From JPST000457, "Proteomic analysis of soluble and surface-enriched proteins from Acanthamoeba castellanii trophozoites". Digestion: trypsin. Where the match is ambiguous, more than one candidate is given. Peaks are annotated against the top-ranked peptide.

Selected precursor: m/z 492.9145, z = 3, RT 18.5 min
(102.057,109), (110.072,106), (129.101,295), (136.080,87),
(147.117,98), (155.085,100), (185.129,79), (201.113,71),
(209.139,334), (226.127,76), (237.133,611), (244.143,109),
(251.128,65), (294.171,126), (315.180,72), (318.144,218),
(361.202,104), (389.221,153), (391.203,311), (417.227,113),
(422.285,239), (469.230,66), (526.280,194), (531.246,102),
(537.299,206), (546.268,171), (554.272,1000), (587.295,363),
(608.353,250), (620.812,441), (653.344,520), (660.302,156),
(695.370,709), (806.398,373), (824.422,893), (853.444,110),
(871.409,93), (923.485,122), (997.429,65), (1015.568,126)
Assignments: no ion series assigned
Sequences that fit: no peptide assigned
Observed mass: 1475.722 Da